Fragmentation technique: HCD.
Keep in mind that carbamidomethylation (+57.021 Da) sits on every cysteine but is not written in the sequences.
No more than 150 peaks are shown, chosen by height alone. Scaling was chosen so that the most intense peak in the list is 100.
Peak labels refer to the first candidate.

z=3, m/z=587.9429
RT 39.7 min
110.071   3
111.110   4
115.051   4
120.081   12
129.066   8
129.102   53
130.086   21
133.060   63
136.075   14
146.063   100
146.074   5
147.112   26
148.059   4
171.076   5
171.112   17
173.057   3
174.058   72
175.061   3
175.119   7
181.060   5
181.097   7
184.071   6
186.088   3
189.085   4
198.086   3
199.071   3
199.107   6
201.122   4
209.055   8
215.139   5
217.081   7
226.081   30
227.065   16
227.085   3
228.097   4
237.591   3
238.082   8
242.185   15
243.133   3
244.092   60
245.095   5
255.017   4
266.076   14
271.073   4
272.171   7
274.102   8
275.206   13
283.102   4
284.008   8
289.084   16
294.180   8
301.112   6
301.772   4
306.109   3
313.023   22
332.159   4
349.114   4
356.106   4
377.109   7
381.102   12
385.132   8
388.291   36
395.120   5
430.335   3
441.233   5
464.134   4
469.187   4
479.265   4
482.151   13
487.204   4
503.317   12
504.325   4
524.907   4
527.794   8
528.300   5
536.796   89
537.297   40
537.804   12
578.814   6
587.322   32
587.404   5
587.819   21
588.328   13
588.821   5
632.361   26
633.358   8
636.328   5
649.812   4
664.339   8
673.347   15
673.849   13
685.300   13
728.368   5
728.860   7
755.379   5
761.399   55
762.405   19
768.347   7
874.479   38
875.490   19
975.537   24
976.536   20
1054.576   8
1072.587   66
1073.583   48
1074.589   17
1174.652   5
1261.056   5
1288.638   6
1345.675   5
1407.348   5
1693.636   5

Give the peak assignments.
y1 +K = 147.112; y2 +K = 275.206; y3 +L = 388.291; y4 +D = 503.317; y5 +E = 632.361; y6 +E = 761.399; y7 +L = 874.479; y8 +T = 975.537; y9 +P = 1072.587; y9 2+ = 536.796; y11 +DT = 1288.638; y12 +G = 1345.675; y12 2+ = 673.347; b1 +(+42.01)-M = 174.058; b2 +D = 289.084; y1-H2O = 129.102; y1-NH3 = 130.086; y8-H2O 2+ = 479.265; y9-H2O = 1054.576; y9-H2O 2+ = 527.794; y10-NH3 2+ = 578.814; y11-NH3 2+ = 636.328; y12-H2O 2+ = 664.339; y13-H2O 2+ = 728.368; y13-NH3 2+ = 728.860; b2-H2O = 271.073; a1 = 146.063; TP-CO internal = 171.112; GD internal = 173.057; TP-H2O internal = 181.097; QG internal = 186.088; DT-CO internal = 189.085; DT-H2O internal = 199.071; TP internal = 199.107; TL internal = 215.139; DT internal = 217.081; LK internal = 242.185; LE internal = 243.133; DQ internal = 244.092; GDT internal = 274.102; DQG internal = 301.112; PTLE internal = 441.233; LEED internal = 487.204; PTLEED internal = 685.300; b1 iso1 = 175.061; DQ internal iso1 = 245.095; y4 iso1 = 504.325; y9-H2O 2+ iso1 = 528.300; y9 2+ iso1 = 537.297; y12 2+ iso1 = 673.849; y6 iso1 = 762.405; y7 iso1 = 875.490; y8 iso1 = 976.536; y9 iso1 = 1073.583; y9 iso2 = 1074.589

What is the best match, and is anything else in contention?
- (+42.01)-MDQGDTPTLEEDLKK: 0.99

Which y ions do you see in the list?
y1, y2, y3, y4, y5, y6, y7, y8, y9, y11 and y12.

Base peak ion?
m/z 146.063 = a1; the first residue (M), charge 1+, minus CO.